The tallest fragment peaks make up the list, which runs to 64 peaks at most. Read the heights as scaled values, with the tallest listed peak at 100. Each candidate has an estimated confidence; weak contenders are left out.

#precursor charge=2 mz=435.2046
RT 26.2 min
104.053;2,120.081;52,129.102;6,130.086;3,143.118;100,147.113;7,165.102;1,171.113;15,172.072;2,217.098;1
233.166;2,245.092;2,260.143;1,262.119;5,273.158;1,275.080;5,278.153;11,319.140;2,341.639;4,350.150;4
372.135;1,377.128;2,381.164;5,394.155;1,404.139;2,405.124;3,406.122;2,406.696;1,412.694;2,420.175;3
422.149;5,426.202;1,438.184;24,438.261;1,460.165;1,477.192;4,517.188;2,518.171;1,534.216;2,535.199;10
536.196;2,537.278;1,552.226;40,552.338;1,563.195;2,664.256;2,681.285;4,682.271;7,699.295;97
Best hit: GLFNGCMK (99%)
Error: +1.3 ppm
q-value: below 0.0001
Neutral mass: 868.395 Da
Order not shown by the fragments: none
Assignments: 104.05 -> immonium M; 120.08 -> immonium F; 129.10 -> y1-H2O+; 130.09 -> y1-NH3+; 143.12 -> a2+; 147.11 -> y1+; 171.11 -> b2+; 172.07 -> int NG; 260.14 -> y2-H2O+; 262.12 -> int FN; 275.08 -> int NGC; 278.15 -> y2+; 319.14 -> int FNG; 341.64 -> y6-NH3++; 350.15 -> y6++; 381.16 -> y3+; 406.12 -> int NGCM; 406.70 -> y7++; 420.18 -> y4-H2O+; 422.15 -> int FNGC; 426.20 -> parent-H2O++; 438.18 -> y4+; 535.20 -> y5-NH3+; 552.23 -> y5+; 682.27 -> y6-NH3+; 699.30 -> y6+

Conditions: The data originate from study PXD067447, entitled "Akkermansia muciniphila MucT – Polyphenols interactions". The material is from Akkermansia muciniphila ATCC BAA-835. The sample: strain: MucT (ATCC BAA-835); material: cells; medium: basal medium; treatment: vehicle control; time: 12 h. Proteolysis was carried out with trypsin. Note that the data were acquired on Orbitrap Exploris 480 with HCD fragmentation.